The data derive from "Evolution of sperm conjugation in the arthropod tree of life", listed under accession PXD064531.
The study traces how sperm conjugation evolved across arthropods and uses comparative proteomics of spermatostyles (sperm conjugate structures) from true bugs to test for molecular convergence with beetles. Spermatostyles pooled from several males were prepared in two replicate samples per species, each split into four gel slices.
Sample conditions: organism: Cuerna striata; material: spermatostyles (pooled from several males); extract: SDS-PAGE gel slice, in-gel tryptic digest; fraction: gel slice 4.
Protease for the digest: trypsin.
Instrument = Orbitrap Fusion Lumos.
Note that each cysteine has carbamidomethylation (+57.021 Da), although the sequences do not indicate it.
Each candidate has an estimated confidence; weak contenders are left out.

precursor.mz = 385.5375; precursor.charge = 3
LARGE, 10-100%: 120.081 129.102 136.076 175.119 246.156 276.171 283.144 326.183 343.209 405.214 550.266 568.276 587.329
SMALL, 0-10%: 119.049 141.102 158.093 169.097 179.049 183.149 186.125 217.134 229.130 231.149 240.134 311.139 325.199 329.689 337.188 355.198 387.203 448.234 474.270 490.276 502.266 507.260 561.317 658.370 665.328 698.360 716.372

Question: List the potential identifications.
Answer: YFKEPFPAR [99%]

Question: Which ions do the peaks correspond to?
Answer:
imm. F	120.081
imm. Y	136.076
internal PA-CO	141.102
y1-NH3	158.093
internal PA	169.097
y1	175.119
y2-NH3	229.130
y2	246.156
internal FK	276.171
a2	283.144
b2	311.139
y3-H2O	325.199
y3-NH3	326.183
internal KEP-H2O	337.188
y3	343.209
internal KEP	355.198
internal FKE-H2O	387.203
internal FKE	405.214
y4	490.276
internal FKEP	502.266
b4-H2O	550.266
b4	568.276
y5	587.329
b5	665.328
y6-H2O	698.360
y6	716.372

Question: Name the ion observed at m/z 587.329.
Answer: The m/z 587.329 peak is y5, meaning the last 5 residues (PFPAR), charge 1+.

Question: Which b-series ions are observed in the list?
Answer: b2, b4 and b5.

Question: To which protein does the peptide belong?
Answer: Uncharacterized protein (g.26113, A0A1B6GZT3, Cuerna arida), residues 100 to 108 (shared; other genes: 1).

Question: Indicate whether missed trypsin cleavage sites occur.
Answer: 1, C-terminal to K3.